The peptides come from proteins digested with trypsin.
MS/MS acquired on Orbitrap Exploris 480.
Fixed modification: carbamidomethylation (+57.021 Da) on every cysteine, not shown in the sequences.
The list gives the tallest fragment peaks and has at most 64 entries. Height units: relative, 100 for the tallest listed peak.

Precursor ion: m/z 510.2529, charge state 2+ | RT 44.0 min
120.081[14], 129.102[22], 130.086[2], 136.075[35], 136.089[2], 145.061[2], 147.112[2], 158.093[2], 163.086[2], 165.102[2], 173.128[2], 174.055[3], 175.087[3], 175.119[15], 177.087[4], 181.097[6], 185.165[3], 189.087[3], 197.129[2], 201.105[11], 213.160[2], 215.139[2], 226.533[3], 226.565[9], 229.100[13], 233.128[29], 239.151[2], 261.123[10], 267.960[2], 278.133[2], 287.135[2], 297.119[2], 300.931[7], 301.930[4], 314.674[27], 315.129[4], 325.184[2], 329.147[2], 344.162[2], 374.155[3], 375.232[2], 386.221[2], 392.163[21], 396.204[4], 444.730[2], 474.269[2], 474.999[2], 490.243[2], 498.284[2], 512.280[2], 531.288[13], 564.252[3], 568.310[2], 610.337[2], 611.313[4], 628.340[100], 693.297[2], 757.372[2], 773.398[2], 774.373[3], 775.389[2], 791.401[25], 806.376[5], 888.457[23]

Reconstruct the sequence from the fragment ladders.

The precursor at m/z 510.2529 with charge 2+ has a neutral mass of 1018.491 Da.

y-ion ladder, read starting at the C-terminus, from H2O plus a proton (19.018):
y1 175.119: +156.101 = R
y(n) 474.269: +299.150 = possibly L/I + W
y(n) 531.288: +57.019 = G
y(n) 628.340: +97.052 = P
y(n) 791.401: +163.061 = Y
y(n) 888.457: +97.056 = P
From the final y ion to the full peptide (MH+): 131.04 = M

Take a proton (1.007) as the start and read the b series from the N-terminus:
b2 229.100: +228.093 = possibly D + L/I, or E + V, or M + P, or N + N
b3 392.163: +163.063 = Y

That gives MPYPG{299.150}R; these steps do not settle the rest.

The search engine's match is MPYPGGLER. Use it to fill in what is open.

The gap of 299.150 is GLE, calculated 299.148.
Peptide mass: 1018.491 Da (calculated).

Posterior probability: 99%
Matched peaks: 136.08 (imm(Y)), 158.09 (y(1)-17), 175.12 (y(1)), 201.11 (a(2)), 229.10 (b(2)), 233.13 (internal-PY-28), 261.12 (internal-PY), 287.14 (y(2)-17), 314.67 (y(6)(2+)), 325.18 (internal-PGGL), 374.16 (b(3)-18), 392.16 (b(3)), 396.20 (y(7)(2+)), 444.73 (y(8)(2+)), 474.27 (y(4)), 531.29 (y(5)), 611.31 (y(6)-17), 628.34 (y(6)), 773.40 (y(7)-18), 774.37 (y(7)-17), 791.40 (y(7)), 888.46 (y(8))